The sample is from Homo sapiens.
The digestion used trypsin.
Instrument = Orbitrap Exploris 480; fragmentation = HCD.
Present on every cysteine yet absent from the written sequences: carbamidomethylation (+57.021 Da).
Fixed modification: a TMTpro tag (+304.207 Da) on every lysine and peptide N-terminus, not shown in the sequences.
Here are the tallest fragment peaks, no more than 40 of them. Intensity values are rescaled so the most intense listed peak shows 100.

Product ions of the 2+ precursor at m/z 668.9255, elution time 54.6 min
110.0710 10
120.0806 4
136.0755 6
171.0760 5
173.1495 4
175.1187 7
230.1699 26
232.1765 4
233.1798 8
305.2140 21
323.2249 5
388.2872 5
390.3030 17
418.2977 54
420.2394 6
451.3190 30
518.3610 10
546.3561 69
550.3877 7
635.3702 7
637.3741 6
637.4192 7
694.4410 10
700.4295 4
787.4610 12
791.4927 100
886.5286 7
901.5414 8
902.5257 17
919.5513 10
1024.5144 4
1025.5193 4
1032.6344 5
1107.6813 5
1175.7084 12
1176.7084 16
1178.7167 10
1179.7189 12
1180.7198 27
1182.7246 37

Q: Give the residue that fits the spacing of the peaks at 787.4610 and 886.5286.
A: The peaks are 99.0676 apart, matching valine (V) with residue mass 99.0684.

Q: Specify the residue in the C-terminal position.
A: Lysine, written K.

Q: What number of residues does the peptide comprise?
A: 7 residues long.

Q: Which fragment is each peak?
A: y1 +K 451.32 | y2 +V 550.39 | y3 +S 637.42 | y4 +G 694.44 | y5 +P 791.49 | y6 +Q 919.55 | b1 +L 418.30 | b2 +Q 546.36 | b4 +PG 700.43 | b5 +S 787.46 | b6 +V 886.53 | y6-H2O 901.54 | y6-NH3 902.53 | a1 390.30 | a2 518.36 | tag ion 305.21

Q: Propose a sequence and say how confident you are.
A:
#1 LQPGSVK 99%

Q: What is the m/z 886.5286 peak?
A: Ion b6 is the peak at m/z 886.5286: the first 6 residues (LQPGSV), charge 1+.

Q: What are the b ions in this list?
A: b1, b2, b4, b5 and b6.

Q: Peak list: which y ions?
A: y1, y2, y3, y4, y5 and y6.

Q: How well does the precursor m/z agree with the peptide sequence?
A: m/z (calc) = 668.9258; error = -0.5 ppm.